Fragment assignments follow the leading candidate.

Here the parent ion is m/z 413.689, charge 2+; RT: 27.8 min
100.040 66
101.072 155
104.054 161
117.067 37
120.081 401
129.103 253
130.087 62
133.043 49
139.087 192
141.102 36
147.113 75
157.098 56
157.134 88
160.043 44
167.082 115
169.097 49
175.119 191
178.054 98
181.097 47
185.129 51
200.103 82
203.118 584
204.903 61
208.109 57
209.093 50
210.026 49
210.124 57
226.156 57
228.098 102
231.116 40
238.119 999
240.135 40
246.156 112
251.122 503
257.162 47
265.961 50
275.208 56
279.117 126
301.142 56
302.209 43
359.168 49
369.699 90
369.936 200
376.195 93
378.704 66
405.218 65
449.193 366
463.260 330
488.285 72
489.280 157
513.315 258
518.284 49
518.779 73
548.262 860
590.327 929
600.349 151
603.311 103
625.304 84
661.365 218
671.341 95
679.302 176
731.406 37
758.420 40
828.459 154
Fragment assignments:
y5	548.262
a2	251.122
immonium F	120.081
y4	449.193
y1	175.119
y6	679.302
immonium M	104.054
b2	279.117
immonium C(cam)	133.043
Putative IDs:
  FMVGC[Carbamidomethyl]GR - 0.95
Calculated monoisotopic mass: 825.3626 Da
Residues the ladder does not order: G4-G6

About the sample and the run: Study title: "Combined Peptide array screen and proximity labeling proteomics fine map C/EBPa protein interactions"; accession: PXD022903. Sample: Homo sapiens. Sample details: strain: NB4; material: cells; extract: neutravidin pulldown of biotinylated proteins; method: BioID, label-free DDA, Q Exactive HF-X. The proteins had been digested by trypsin. Acquired with HCD fragmentation.